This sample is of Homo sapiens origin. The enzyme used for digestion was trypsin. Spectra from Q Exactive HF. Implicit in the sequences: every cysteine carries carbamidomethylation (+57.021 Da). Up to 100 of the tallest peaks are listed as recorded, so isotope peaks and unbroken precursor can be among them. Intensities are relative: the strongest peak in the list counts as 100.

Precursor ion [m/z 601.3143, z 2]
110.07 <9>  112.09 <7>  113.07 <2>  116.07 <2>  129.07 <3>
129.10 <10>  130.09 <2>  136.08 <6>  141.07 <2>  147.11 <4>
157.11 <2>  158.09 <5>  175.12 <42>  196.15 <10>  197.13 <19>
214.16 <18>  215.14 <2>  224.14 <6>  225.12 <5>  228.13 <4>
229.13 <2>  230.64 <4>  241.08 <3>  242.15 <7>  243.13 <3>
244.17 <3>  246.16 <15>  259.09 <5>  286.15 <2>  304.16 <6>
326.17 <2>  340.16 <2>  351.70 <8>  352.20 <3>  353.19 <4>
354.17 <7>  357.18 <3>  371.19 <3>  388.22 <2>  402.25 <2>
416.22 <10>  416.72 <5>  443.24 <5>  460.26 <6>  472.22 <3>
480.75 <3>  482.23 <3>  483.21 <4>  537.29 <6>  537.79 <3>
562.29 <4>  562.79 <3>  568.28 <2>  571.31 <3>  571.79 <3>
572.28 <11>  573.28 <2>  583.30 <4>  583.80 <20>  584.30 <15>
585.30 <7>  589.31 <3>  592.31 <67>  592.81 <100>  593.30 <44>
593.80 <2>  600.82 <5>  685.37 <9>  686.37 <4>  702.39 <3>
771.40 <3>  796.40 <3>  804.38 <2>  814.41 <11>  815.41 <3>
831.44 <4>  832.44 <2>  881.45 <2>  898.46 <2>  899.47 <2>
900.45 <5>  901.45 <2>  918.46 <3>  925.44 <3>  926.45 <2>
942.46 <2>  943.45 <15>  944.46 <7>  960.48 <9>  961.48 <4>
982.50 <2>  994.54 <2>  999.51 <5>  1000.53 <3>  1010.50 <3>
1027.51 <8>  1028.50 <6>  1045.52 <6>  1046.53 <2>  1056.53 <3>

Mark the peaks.
y1 +R = 175.12 | y2 +E = 304.16 | y3 +R = 460.26 | y4 +E = 589.31 | y5 +L = 702.39 | y5²⁺ = 351.70 | y6 +E = 831.44 | y6²⁺ = 416.22 | y7 +E = 960.48 | y7²⁺ = 480.75 | y8²⁺ +L = 537.29 | b2 +QL = 242.15 | b3 +E = 371.19 | b7 = 898.46 | b8 +E = 1027.51 | y1-H2O = 157.11 | y1-NH3 = 158.09 | y2-H2O = 286.15 | y3-NH3 = 443.24 | y4-H2O = 571.31 | y4-NH3 = 572.28 | y5-NH3 = 685.37 | y6-NH3 = 814.41 | y7-H2O = 942.46 | y7-NH3 = 943.45 | y7-NH3²⁺ = 472.22 | y8-NH3 = 1056.53 | b2-H2O = 224.14 | b2-NH3 = 225.12 | b3-H2O = 353.19 | b3-NH3 = 354.17 | b4-H2O = 482.23 | b4-NH3 = 483.21 | b7-NH3 = 881.45 | a2 = 214.16 | a8 = 999.51 | prec-H2O²⁺ = 592.31 | prec-NH3²⁺ = 592.81 | int LE-CO = 215.14 | int EE-H2O = 241.08 | int LE = 243.13 | int EE = 259.09 | immonium R-NH3 = 112.09 | y5²⁺+i = 352.20 | y6²⁺+i = 416.72 | y8²⁺+i = 537.79 | y4-NH3+i = 573.28 | prec-NH3²⁺+i = 593.30 | prec-NH3²⁺+2i = 593.80 | y5-NH3+i = 686.37 | y6-NH3+i = 815.41 | y6+i = 832.44 | b7+i = 899.47 | y7-NH3+i = 944.46 | y7+i = 961.48

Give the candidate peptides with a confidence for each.
  QLEELERER | confident